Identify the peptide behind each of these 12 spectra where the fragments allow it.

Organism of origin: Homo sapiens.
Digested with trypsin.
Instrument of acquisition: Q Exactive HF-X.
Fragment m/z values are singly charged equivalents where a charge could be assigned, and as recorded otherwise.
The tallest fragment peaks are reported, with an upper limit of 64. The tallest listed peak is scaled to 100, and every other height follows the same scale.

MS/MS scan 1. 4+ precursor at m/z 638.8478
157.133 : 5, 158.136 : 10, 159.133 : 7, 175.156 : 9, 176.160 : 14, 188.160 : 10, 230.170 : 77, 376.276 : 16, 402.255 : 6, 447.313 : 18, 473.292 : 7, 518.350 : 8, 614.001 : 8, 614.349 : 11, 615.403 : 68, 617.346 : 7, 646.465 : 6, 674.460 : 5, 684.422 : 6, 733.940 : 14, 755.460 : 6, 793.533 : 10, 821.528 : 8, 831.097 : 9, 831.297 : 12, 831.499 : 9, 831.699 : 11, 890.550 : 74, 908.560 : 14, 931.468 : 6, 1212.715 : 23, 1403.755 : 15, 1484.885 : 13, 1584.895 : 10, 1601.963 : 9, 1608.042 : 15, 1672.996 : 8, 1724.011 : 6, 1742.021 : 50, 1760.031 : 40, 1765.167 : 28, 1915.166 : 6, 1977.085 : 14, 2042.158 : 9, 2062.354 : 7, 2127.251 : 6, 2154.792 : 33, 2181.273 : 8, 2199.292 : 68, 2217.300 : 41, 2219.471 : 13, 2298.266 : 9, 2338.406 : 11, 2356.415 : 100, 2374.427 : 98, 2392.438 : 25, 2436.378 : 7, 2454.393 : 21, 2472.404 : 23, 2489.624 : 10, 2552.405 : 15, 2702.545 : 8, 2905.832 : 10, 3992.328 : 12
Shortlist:
1) (+229.16)-SK(+229.16)FS(+79.97)PQK(+229.16)EAS(+79.97)PAAK(+229.16) [near certain, 99%]
Intensity explained: 28%
Explained peaks: 230.170 tag ion | 376.276 y1 | 447.313 y2 | 518.350 y3 | 614.349 prec-H3PO4^4 | 615.403 y4 | 646.465 a2 | 674.460 b2 | 684.422 y5-H3PO4 | 733.940 y10-H3PO4^2 | 755.460 y6-H3PO4 | 793.533 a3 | 821.528 b3 | 890.550 b4-H3PO4 | 1601.963 b8-H3PO4 | 1672.996 b9-H3PO4

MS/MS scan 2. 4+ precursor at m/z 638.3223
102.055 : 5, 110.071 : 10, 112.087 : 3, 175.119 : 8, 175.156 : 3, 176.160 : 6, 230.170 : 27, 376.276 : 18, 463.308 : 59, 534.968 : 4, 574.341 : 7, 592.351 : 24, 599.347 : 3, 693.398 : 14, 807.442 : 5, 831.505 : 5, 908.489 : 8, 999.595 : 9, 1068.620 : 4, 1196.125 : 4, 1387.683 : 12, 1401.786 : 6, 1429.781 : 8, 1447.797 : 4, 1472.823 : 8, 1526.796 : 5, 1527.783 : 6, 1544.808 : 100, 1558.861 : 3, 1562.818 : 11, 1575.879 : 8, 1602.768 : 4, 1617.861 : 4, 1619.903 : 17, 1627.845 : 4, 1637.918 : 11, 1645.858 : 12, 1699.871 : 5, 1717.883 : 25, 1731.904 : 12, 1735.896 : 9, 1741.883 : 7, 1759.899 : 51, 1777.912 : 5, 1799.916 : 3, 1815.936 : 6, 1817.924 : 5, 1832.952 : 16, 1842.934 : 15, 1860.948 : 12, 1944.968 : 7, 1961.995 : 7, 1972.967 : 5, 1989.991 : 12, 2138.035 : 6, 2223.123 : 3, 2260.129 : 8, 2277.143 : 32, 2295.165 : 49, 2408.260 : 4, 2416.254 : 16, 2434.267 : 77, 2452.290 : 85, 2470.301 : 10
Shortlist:
1) (+229.16)-S(+79.97)GSREK(+229.16)QSEDTNTESK(+229.16) [toss-up, 60%]
2) (+229.16)-SGS(+79.97)REK(+229.16)QSEDTNTESK(+229.16) [long shot, 15%]
3) (+229.16)-SGSREK(+229.16)QS(+79.97)EDTNTESK(+229.16) [long shot, 15%]
4) (+229.16)-SGSREK(+229.16)QSEDT(+79.97)NTESK(+229.16) [long shot, 5%]
The doubt is over which residue is modified.
Explained peaks (best match): 102.055 immonium E | 112.087 immonium R-NH3 | 230.170 tag ion | 376.276 y1 | 463.308 y2 | 574.341 y3-H2O | 592.351 y3 | 599.347 b4-H3PO4 | 693.398 y4 | 807.442 y5 | 908.489 y6 | 1429.781 b9-H3PO4 | 1544.808 b10-H3PO4 | 1645.858 b11-H3PO4 | 1759.899 b12-H3PO4 | 1860.948 b13-H3PO4 | 1989.991 b14-H3PO4

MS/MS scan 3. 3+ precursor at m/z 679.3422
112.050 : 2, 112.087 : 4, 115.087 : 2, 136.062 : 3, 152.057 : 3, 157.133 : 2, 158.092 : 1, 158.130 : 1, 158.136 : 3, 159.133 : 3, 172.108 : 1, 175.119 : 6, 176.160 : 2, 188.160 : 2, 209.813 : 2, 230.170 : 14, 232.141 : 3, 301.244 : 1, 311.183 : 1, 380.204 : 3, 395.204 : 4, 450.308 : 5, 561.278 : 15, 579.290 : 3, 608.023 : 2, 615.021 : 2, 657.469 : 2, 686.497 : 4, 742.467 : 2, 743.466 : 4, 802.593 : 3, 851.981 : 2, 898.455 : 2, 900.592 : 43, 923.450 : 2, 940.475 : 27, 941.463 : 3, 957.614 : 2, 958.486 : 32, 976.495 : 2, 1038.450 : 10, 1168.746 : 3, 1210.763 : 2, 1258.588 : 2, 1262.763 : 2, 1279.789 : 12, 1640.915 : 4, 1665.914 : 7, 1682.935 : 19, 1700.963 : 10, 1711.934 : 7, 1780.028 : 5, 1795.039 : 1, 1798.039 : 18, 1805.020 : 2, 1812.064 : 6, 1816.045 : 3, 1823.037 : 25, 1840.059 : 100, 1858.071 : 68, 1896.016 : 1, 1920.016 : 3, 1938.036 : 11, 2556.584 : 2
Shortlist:
1) (+229.16)-VK(+229.16)VDGPRS(+79.97)PS(+79.97)YGR [near certain, 99%]
Intensity explained: 22%
Explained peaks: 112.087 immonium R-NH3 | 158.092 y1-NH3 | 175.119 y1 | 230.170 tag ion | 232.141 y2 | 301.244 a1 | 395.204 y3 | 561.278 y5-H3PO4 | 686.497 b2 | 900.592 b4 | 957.614 b5 | 1038.450 y9-H3PO4 | 1210.763 b7 | 1279.789 b8-H3PO4

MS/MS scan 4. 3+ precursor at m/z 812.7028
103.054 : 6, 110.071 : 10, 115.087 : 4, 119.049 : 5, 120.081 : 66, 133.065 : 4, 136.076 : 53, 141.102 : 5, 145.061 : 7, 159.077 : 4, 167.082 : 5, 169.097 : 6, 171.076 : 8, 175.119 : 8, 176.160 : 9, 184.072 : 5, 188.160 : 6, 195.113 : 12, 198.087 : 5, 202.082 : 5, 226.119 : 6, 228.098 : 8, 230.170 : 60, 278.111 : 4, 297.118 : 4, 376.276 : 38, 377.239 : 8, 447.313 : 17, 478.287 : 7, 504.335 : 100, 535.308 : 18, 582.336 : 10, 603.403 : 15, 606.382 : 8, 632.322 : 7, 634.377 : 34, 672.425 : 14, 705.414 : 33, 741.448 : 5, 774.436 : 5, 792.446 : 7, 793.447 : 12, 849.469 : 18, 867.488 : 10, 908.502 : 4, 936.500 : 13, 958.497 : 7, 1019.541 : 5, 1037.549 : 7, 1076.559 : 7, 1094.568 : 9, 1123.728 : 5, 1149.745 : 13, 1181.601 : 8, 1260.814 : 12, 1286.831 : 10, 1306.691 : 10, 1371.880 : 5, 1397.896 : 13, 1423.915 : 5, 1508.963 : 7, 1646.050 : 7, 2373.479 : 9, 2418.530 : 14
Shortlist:
1) (+229.16)-FTGVASGSTGSTGS(+79.97)C(+57.02)S(+79.97)VGAK(+229.16) [toss-up, 60%]
2) (+229.16)-FTGVASGSTGST(+79.97)GSC(+57.02)S(+79.97)VGAK(+229.16) [long shot, 30%]
The doubt is over which residue is modified.
Explained peaks (best match): 120.081 immonium F | 145.061 int SG | 159.077 int TG | 230.170 tag ion | 376.276 y1 | 377.239 b1 | 447.313 y2 | 478.287 b2 | 504.335 y3 | 535.308 b3 | 603.403 y4 | 606.382 a4 | 634.377 b4 | 672.425 y5-H3PO4 | 705.414 b5 | 774.436 b6-H2O | 792.446 b6 | 849.469 b7 | 908.502 a8 | 936.500 b8 | 1019.541 b9-H2O | 1037.549 b9 | 1076.559 b10-H2O | 1094.568 b10 | 1181.601 b11

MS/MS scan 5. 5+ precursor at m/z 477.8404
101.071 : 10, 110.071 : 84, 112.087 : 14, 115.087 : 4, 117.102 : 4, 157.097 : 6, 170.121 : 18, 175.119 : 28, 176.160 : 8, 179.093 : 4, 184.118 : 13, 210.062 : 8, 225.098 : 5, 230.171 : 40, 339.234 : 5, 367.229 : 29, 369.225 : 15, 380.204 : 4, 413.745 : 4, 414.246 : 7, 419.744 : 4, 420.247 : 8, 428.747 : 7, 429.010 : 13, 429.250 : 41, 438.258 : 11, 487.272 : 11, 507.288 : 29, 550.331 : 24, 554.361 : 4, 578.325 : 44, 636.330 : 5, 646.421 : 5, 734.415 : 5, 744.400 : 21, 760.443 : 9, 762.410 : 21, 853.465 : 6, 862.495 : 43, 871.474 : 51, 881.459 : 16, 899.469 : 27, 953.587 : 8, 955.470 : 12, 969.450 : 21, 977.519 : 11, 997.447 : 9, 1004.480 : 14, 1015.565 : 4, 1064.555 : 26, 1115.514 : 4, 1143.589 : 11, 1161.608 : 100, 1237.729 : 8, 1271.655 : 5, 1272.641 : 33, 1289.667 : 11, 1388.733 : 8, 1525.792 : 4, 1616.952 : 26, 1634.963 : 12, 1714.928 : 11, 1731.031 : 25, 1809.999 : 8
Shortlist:
1) (+229.16)-HAS(+79.97)APSHVQPSDSEK(+229.16)NR [very likely, 85%]
2) (+229.16)-HASAPS(+79.97)HVQPSDSEK(+229.16)NR [long shot, 15%]
The doubt is over which residue is modified.
Intensity explained: 59%
Explained peaks (best match): 101.071 immonium Q | 110.071 immonium H | 112.087 immonium R-NH3 | 175.119 y1 | 184.118 b1^2 | 225.098 int SH | 230.171 tag ion | 339.234 a1 | 367.229 b1 | 507.288 b3-H3PO4 | 578.325 b4-H3PO4 | 636.330 y9-H2O^2 | 646.421 y3 | 762.410 b6-H3PO4 | 862.495 y5 | 899.469 b7-H3PO4 | 969.450 a7 | 977.519 y6 | 997.447 b7 | 1064.555 y7 | 1143.589 y8-H2O | 1161.608 y8 | 1271.655 y9-H2O | 1272.641 y9-NH3 | 1289.667 y9 | 1388.733 y10 | 1525.792 y11

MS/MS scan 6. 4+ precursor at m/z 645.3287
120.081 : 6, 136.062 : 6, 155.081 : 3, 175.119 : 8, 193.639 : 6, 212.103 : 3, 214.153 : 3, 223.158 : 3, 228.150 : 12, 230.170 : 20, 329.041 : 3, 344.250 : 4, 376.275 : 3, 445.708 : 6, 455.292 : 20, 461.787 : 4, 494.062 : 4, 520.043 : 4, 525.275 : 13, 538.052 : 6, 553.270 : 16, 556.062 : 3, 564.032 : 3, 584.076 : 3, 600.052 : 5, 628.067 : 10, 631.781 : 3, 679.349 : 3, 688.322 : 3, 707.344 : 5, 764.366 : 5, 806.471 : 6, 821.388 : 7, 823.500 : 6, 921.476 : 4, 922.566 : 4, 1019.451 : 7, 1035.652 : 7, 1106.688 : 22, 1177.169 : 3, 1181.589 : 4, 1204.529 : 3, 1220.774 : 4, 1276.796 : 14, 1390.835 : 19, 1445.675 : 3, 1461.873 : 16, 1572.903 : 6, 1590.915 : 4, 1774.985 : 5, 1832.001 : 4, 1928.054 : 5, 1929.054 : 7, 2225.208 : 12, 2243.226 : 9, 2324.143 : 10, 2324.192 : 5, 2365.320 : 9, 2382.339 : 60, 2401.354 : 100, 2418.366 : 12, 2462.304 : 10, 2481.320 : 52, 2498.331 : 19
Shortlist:
1) (+229.16)-RS(+79.97)PGGGS(+79.97)EANGLALVSGFK(+229.16)R [near certain, 99%]
Intensity explained: 40%
Explained peaks: 120.081 immonium F | 175.119 y1 | 193.639 b1^2 | 212.103 int PGG | 228.150 b2-H3PO4^2 | 230.170 tag ion | 445.708 b7-H3PO4^2 | 455.292 b2-H3PO4 | 461.787 y6^2 | 525.275 a2 | 553.270 b2 | 679.349 a4 | 707.344 b4 | 764.366 b5 | 806.471 y5-NH3 | 821.388 b6 | 823.500 y5 | 922.566 y6 | 1019.451 b8-H3PO4 | 1035.652 y7 | 1106.688 y8 | 1204.529 b10-H3PO4 | 1276.796 y10 | 1390.835 y11 | 1445.675 b13-H3PO4 | 1461.873 y12 | 1572.903 y13-H2O | 1590.915 y13 | 1928.054 y18-H3PO4 | 1929.054 y18-H3PO4 isotope

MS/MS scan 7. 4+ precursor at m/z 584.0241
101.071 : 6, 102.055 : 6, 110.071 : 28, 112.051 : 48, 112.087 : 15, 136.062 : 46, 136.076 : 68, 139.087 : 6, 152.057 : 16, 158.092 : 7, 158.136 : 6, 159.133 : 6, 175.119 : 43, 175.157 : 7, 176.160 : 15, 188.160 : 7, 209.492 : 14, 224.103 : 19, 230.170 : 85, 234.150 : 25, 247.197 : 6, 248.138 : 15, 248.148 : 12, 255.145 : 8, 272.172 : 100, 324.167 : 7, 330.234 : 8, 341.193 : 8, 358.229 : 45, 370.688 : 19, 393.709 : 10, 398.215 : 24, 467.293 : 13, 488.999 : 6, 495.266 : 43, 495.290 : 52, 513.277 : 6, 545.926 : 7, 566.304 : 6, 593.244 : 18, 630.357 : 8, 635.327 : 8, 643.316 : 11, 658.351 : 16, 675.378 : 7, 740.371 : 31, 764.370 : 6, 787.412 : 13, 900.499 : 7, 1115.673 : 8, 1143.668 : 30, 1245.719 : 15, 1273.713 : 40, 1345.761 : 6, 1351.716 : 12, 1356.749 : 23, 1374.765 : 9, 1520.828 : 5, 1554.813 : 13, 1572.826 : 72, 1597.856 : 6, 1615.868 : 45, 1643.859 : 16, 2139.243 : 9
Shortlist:
1) (+229.16)-QHYQK(+229.16)ETES(+79.97)APGS(+79.97)PR [very likely, 90%]
2) (+229.16)-QHYQK(+229.16)ET(+79.97)ESAPGS(+79.97)PR [long shot, 10%]
The doubt is over which residue is modified.
Intensity explained: 52%
Explained peaks (best match): 101.071 immonium Q | 102.055 immonium E | 110.071 immonium H | 112.087 immonium R-NH3 | 136.076 immonium Y | 158.092 y1-NH3 | 175.119 y1 | 230.170 tag ion | 248.138 y5-H3PO4^2 | 248.148 b2^2 | 255.145 y2-NH3 | 272.172 y2 | 330.234 a1 | 341.193 y3-H3PO4 | 358.229 b1 | 393.709 b4^2 | 398.215 y4-H3PO4 | 467.293 a2 | 495.266 y5-H3PO4 | 495.290 b2 | 566.304 y6-H3PO4 | 593.244 y5 | 630.357 a3 | 658.351 b3 | 1115.673 a5 | 1143.668 b5

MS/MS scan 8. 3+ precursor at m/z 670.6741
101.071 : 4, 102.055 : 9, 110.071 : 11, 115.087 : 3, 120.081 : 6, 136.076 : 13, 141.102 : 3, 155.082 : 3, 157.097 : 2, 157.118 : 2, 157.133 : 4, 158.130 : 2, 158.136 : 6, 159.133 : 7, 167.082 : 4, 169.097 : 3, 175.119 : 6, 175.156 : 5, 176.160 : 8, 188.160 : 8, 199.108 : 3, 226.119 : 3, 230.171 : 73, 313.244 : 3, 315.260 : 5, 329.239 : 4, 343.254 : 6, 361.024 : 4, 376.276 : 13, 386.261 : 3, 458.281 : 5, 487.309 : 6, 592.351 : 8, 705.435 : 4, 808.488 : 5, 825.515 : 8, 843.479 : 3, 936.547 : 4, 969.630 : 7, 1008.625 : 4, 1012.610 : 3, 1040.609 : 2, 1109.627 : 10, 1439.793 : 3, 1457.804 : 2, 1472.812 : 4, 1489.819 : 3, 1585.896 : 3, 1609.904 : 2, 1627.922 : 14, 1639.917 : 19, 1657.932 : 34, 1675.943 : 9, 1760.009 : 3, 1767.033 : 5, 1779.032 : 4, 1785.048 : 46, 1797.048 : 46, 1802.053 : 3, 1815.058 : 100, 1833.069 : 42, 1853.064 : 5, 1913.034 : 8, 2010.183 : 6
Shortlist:
1) (+229.16)-IGSIS(+79.97)RQSS(+79.97)LSEK(+229.16) [toss-up, 45%]
2) (+229.16)-IGSISRQS(+79.97)S(+79.97)LSEK(+229.16) [long shot, 25%]
3) (+229.16)-IGS(+79.97)ISRQSS(+79.97)LSEK(+229.16) [long shot, 10%]
4) (+229.16)-IGSIS(+79.97)RQS(+79.97)SLSEK(+229.16) [long shot, 5%]
The doubt is over which residue is modified.
Explained peaks (best match): 101.071 immonium Q | 102.055 immonium E | 230.171 tag ion | 315.260 a1 | 343.254 b1 | 376.276 y1 | 487.309 b3 | 592.351 y3 | 705.435 y4 | 825.515 b6-H3PO4 | 1040.609 b8-H3PO4

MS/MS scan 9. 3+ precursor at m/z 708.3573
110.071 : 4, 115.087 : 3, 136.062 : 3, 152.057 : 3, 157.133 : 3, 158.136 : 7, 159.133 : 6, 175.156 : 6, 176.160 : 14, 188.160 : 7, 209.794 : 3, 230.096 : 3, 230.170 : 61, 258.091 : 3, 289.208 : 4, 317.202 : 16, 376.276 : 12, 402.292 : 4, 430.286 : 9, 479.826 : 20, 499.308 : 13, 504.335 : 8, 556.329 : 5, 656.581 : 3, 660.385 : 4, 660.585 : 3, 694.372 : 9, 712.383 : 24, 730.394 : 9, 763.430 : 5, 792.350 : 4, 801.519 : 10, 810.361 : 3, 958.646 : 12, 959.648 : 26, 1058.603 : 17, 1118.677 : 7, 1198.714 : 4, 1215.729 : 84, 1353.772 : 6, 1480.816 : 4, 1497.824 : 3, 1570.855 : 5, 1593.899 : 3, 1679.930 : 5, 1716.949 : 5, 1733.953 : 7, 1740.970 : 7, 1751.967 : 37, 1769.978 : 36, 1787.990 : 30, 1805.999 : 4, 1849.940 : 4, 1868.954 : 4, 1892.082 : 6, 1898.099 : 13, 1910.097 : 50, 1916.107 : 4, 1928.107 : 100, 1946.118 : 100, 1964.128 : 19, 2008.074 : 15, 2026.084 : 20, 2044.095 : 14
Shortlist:
1) (+229.16)-SLS(+79.97)GSS(+79.97)PC(+57.02)PK(+229.16)QK(+229.16) [likely, 80%]
2) (+229.16)-SLS(+79.97)GS(+79.97)SPC(+57.02)PK(+229.16)QK(+229.16) [long shot, 10%]
3) (+229.16)-SLSGS(+79.97)S(+79.97)PC(+57.02)PK(+229.16)QK(+229.16) [long shot, 10%]
The doubt is over which residue is modified.
Explained peaks (best match): 230.170 tag ion | 289.208 a1 | 317.202 b1 | 376.276 y1 | 402.292 a2 | 430.286 b2 | 479.826 y4^2 | 499.308 b3-H3PO4 | 504.335 y2 | 556.329 b4-H3PO4 | 958.646 y4 | 1118.677 y5 | 1215.729 y6

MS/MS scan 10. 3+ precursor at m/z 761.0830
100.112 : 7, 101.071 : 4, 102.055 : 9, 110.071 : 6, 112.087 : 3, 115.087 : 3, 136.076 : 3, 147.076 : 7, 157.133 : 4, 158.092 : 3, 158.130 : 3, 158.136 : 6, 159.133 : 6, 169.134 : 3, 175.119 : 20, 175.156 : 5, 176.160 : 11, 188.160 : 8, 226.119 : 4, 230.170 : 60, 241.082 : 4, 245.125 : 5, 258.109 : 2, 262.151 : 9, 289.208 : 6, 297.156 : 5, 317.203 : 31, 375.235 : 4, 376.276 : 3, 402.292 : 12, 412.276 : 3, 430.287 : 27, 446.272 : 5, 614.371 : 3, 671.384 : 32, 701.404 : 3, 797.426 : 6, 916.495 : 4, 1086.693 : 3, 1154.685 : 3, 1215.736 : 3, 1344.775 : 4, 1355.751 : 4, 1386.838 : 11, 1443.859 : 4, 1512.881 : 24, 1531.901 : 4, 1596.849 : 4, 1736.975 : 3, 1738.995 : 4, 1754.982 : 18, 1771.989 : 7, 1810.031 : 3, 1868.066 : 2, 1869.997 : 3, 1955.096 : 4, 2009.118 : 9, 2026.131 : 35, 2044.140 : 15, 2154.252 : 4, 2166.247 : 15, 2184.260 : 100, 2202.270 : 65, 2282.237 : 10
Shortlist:
1) (+229.16)-SLPSSSQLK(+229.16)GS(+79.97)PQAISR [near certain, 99%]
Intensity explained: 41%
Explained peaks: 101.071 immonium Q | 112.087 immonium R-NH3 | 158.092 y1-NH3 | 175.119 y1 | 230.170 tag ion | 245.125 y2-NH3 | 262.151 y2 | 289.208 a1 | 297.156 int PQA | 317.203 b1 | 375.235 y3 | 402.292 a2 | 412.276 b2-H2O | 430.287 b2 | 446.272 y4 | 614.371 b4 | 671.384 y6 | 701.404 b5 | 797.426 y8-H3PO4 | 916.495 b7 | 1154.685 y9-H3PO4 | 1386.838 b9 | 1443.859 b10 | 1512.881 b11-H3PO4

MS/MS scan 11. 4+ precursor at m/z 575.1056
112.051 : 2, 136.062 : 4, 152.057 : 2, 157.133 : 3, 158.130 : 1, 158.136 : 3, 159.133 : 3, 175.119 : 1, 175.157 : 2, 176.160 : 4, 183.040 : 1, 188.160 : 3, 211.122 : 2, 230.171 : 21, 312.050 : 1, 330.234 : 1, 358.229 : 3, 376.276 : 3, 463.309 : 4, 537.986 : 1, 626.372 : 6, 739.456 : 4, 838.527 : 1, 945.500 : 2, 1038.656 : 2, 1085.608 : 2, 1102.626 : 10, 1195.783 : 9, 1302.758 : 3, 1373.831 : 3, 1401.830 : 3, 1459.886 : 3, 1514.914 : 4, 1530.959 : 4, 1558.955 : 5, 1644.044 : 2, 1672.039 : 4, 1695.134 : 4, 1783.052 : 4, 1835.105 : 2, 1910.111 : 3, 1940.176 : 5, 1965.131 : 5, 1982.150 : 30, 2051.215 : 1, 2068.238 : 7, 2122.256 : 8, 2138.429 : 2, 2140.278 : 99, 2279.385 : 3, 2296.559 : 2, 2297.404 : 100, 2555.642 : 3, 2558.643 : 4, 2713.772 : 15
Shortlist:
1) (+229.16)-QGQSK(+229.16)DK(+229.16)VIYSK(+229.16) [very likely, 90%]
Intensity explained: 44%
Explained peaks: 230.171 tag ion | 330.234 a1 | 358.229 b1 | 376.276 y1 | 463.309 y2 | 626.372 y3 | 739.456 y4 | 838.527 y5 | 1085.608 b6-NH3 | 1102.626 b6 | 1195.783 y6 | 1459.886 b7 | 1530.959 a8 | 1558.955 b8 | 1644.044 a9 | 1672.039 b9 | 1835.105 b10 | 1940.176 y11 | 2297.404 prec

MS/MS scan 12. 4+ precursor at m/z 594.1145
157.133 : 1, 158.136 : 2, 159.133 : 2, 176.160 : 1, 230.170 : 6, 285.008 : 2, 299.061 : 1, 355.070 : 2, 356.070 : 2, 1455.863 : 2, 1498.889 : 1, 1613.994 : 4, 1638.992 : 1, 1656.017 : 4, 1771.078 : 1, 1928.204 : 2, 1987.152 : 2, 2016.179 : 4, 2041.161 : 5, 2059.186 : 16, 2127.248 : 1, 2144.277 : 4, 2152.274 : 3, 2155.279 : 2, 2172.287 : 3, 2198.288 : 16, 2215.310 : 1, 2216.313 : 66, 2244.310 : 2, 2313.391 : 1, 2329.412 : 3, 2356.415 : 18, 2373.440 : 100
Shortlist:
1) (+229.16)-SEAGK(+229.16)K(+229.16)GPGRPTGSK(+229.16) [toss-up, 60%]
Explained peaks: 230.170 tag ion | 1638.992 b10-NH3 | 1656.017 b10 | 1928.204 y13 | 2373.440 prec